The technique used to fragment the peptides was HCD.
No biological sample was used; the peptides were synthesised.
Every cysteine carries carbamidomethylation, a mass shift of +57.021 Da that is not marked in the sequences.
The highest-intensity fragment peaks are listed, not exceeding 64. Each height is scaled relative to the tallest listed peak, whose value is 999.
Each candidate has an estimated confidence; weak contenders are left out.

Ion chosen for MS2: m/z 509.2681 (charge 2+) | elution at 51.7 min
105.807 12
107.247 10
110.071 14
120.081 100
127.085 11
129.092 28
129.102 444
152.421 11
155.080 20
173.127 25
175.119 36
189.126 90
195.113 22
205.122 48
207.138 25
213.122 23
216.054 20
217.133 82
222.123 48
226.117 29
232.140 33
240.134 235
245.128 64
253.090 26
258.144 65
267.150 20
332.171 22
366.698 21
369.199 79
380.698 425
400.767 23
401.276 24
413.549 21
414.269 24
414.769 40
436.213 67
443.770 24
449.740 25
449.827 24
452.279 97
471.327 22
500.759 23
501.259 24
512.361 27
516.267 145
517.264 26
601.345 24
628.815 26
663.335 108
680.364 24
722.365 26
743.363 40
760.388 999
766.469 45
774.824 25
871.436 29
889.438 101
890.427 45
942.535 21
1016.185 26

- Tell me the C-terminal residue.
  Arginine [R].

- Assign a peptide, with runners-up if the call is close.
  {"KEPFFHGR": "99%"}

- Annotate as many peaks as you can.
  imm H	110.071
imm F	120.081
y1	175.119
internal-PF-CO	217.133
y2	232.140
b2-H2O	240.134
internal-PF	245.128
b2	258.144
y5 2+	332.171
y3	369.199
y6 2+	380.698
y7-H2O 2+	436.213
y4	516.267
y5	663.335
y6-NH3	743.363
y6	760.388
y7	889.438